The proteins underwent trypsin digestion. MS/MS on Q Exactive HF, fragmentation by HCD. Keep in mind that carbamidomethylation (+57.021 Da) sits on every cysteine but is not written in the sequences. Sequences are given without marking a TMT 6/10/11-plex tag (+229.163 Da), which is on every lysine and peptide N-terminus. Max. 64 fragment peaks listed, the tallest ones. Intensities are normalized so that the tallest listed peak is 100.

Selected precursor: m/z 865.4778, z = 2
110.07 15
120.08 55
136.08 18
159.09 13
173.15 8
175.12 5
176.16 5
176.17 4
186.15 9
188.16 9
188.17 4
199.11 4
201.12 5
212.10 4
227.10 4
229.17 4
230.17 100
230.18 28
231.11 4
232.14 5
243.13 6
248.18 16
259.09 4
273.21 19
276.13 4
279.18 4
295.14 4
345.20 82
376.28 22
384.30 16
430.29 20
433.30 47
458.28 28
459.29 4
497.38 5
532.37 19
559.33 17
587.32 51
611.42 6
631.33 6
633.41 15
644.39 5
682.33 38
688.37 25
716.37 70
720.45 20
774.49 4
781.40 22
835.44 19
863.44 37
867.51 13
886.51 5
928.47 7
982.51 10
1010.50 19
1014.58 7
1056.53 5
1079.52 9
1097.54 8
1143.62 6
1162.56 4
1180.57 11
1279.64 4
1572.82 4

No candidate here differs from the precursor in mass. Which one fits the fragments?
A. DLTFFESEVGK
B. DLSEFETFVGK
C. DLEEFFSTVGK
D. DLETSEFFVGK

C = DLEEFFSTVGK. Counting the matched b and y ions gives 7 for A, 5 for B, 15 for C and 8 for D.

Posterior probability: 0.99
Fragment assignments: F immonium 120.08, internal TV 201.12, intact tag 230.17, internal LE 243.13, internal EE 259.09, internal FF 295.14, b1 345.20, y1 376.28, a2 430.29, y2 433.30, b2 458.28, y3 532.37, a3 559.33, b3 587.32, y4 633.41, a4 688.37, b4 716.37, y5 720.45, a5 835.44, b5 863.44, y6 867.51, a6 982.51, b6 1010.50, y7 1014.58, b7-H2O 1079.52, b7 1097.54, y8 1143.62, b8-H2O 1180.57, b9-H2O 1279.64